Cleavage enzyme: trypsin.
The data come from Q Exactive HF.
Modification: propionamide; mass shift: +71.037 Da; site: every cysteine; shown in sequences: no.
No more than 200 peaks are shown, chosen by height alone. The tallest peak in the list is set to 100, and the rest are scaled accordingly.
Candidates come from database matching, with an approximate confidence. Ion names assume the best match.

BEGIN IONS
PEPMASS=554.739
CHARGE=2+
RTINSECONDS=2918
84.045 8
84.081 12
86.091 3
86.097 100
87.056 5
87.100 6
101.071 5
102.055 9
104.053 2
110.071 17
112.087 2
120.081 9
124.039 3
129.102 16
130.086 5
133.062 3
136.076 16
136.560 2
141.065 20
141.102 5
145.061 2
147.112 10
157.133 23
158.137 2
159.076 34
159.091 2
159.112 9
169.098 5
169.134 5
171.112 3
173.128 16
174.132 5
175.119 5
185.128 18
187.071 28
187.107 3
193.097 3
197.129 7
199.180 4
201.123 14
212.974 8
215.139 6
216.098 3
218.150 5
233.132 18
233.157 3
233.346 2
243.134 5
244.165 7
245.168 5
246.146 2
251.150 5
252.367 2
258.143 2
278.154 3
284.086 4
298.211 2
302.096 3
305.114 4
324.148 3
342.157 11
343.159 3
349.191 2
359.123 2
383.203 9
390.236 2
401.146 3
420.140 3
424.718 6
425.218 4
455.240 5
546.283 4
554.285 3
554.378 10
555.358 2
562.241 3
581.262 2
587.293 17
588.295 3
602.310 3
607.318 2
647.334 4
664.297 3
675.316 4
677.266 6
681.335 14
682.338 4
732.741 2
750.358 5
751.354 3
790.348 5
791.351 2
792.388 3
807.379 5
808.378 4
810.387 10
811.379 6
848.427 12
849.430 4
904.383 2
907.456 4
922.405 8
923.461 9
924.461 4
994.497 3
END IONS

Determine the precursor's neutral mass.
M = (m/z − 1.00728) × 2 = 1107.463 Da.

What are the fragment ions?
133.06 -> y(1), 246.15 -> y(2), 383.20 -> y(3), 587.29 -> y(5), 750.36 -> y(6), 807.38 -> y(7), 922.41 -> y(8), 187.07 -> b(2), 302.10 -> b(3), 359.12 -> b(4), 790.35 -> y(7)-NH3, 284.09 -> b(3)-H2O, 159.08 -> a(2), 342.16 -> internal-GFH, 455.24 -> internal-GFHL, 84.05 -> imm E-H2O, 86.10 -> imm L/I, 87.06 -> imm N, 102.06 -> imm E, 110.07 -> imm H, 120.08 -> imm F, 136.08 -> imm Y, 87.10 -> imm L/I 13C, 343.16 -> internal-GFH 13C, 588.30 -> y(5) 13C, 751.35 -> y(6) 13C, 791.35 -> y(7)-NH3 13C, 808.38 -> y(7) 13C

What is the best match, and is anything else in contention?
GEDGYGFHLN
P(correct): 99%

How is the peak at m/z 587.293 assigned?
m/z 587.293, ion y(5), the last 5 residues (GFHLN), charge 1+.